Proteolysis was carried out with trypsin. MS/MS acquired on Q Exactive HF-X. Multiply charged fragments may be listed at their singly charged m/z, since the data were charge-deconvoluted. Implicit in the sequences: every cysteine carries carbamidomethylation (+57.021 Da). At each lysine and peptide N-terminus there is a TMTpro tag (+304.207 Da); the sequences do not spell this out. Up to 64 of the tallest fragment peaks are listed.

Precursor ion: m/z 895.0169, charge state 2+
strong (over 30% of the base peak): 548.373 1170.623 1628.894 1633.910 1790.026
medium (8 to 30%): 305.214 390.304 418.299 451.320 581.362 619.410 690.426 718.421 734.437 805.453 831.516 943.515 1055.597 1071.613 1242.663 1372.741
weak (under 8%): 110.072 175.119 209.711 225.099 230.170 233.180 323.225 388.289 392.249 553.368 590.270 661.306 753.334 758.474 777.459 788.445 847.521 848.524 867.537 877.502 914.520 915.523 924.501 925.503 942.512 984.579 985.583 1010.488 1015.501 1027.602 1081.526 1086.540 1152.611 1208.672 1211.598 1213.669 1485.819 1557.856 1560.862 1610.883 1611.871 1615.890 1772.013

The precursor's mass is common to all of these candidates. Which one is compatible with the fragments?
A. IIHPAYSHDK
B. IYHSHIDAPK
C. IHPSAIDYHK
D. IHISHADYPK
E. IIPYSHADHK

It's B: IYHSHIDAPK. b and y ions matched: 2 for A, 15 for B, 2 for C, 3 for D and 2 for E.

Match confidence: 99%
Annotation:
| m/z | ion |
|---|---|
| 110.07 | imm. H |
| 225.10 | int(HS) |
| 305.21 | cleaved tag |
| 390.30 | a1 |
| 418.30 | b1 |
| 451.32 | y1 |
| 548.37 | y2 |
| 553.37 | a2 |
| 581.36 | b2 |
| 619.41 | y3 |
| 690.43 | a3 |
| 718.42 | b3 |
| 734.44 | y4 |
| 777.46 | a4 |
| 805.45 | b4 |
| 847.52 | y5 |
| 914.52 | a5 |
| 924.50 | b5-H2O |
| 942.51 | b5 |
| 984.58 | y6 |
| 1027.60 | a6 |
| 1055.60 | b6 |
| 1071.61 | y7 |
| 1152.61 | b7-H2O |
| 1170.62 | b7 |
| 1208.67 | y8 |